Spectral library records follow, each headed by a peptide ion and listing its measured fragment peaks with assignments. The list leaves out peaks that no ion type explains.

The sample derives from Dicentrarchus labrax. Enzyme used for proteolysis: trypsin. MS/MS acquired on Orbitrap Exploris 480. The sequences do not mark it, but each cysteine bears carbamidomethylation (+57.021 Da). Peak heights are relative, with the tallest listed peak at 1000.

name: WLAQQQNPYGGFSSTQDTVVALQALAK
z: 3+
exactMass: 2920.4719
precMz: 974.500
mz: [120.0808, 129.1021, 130.0862, 136.0756, 147.1127, 159.0917, 218.1503, 272.1761, 300.1708, 313.1880, 328.1612, 331.2337, 371.2117, 402.2725, 441.2452, 530.3318, 643.4136, 714.4527, 755.3826, 813.5212, 852.3974, 869.4258, 912.5916, 1013.6401, 1128.6698, 1243.5763, 1256.7274, 1444.8252, 1477.6864]
i: [822, 509, 195, 335, 315, 363, 264, 261, 227, 160, 223, 176, 150, 230, 307, 238, 335, 574, 183, 1000, 284, 510, 336, 303, 499, 162, 211, 145, 133]
ann: ["Imm-F", "y1-H2O", "y1-NH3", "Imm-Y", "y1", "Imm-W", "y2", "a2", "b2", "internal-LAQ", "internal-AQQ", "y3", "b3", "y4", "internal-LAQQ", "y5", "y6", "y7", "b6", "y8", "b7-NH3", "b7", "y9", "y10", "y11", "b11", "y12", "y14", "b13"]
Reliability: very strong

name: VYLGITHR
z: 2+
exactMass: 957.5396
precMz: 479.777
mz: [136.0758, 143.1179, 158.0920, 171.1130, 175.1192, 187.1441, 215.1391, 235.1442, 239.1141, 249.1599, 263.1391, 263.6588, 277.1551, 292.1694, 295.1523, 312.1806, 334.1759, 348.7112, 376.2253, 396.1997, 409.2201, 413.2253, 430.2429, 433.2483, 526.3096, 566.3076, 583.3314, 678.4097, 679.3912, 696.4157, 859.4787]
i: [724, 18, 22, 14, 167, 23, 27, 810, 19, 106, 411, 20, 34, 46, 26, 40, 28, 104, 14, 25, 16, 174, 43, 11, 78, 34, 827, 18, 58, 1000, 204]
ann: ["Imm-Y", "internal-LG-CO", "y1-NH3", "internal-LG", "y1", "internal-IT-CO", "internal-IT", "a2", "internal-TH", "internal-YL-CO", "b2", "y4 2+", "internal-YL", "y5 2+", "y2-NH3", "y2", "internal-YLG", "y6 2+", "b3", "y3-NH3", "internal-GITH", "y3", "y7 2+", "b4", "y4", "y5-NH3", "y5", "y6-H2O", "y6-NH3", "y6", "y7"]
Reliability: very strong

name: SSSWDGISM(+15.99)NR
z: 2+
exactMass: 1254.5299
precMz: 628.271
mz: [147.0769, 157.0608, 159.0919, 175.0719, 175.1192, 244.0911, 258.1449, 389.1461, 459.2325, 523.2357, 636.3150, 693.3365, 744.3642, 808.3635, 930.4468, 994.4415]
i: [246, 193, 976, 204, 404, 242, 334, 165, 256, 620, 126, 832, 695, 1000, 161, 250]
ann: ["a2", "b2-H2O", "Imm-W", "b2", "y1", "b3-H2O", "internal-GIS", "internal-SWD", "y4-CH4SO", "y4", "y5", "y6", "y7-CH4SO", "y7", "y8-CH4SO", "y8"]
Reliability: very strong